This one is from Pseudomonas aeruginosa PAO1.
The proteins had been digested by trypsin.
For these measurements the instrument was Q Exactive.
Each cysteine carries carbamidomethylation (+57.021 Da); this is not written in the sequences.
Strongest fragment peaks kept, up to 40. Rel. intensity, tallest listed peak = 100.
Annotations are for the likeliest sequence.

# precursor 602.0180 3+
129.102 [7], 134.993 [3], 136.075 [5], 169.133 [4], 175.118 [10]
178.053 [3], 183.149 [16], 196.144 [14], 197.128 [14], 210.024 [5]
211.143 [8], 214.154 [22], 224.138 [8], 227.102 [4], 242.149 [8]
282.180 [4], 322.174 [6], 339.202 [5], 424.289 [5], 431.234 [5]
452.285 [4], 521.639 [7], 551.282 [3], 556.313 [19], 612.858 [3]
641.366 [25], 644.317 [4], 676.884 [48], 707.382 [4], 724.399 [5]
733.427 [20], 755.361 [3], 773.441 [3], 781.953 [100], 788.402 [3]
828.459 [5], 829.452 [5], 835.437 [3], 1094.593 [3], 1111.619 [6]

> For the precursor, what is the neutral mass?
First m/z − 1.00728, then × 3: 1803.032 Da.

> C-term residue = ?
Residue: arginine (R).

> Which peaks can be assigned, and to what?
175.118 is y1; 788.402 is y7; 1111.619 is y10; 556.313 is y10²⁺; 612.858 is y11²⁺; 641.366 is y12²⁺; 676.884 is y13²⁺; 733.427 is y14²⁺; 781.953 is y15²⁺; 521.639 is y15³⁺; 242.149 is b2; 339.202 is b3; 452.285 is b4; 1094.593 is y10-NH3; 224.138 is b2-H2O; 322.174 is b3-NH3; 214.154 is a2; 424.289 is a4; 183.149 is internal LP-CO; 211.143 is internal LP; 282.180 is internal PLA

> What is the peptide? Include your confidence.
  QLPLAGLPLIGAAERER (0.99)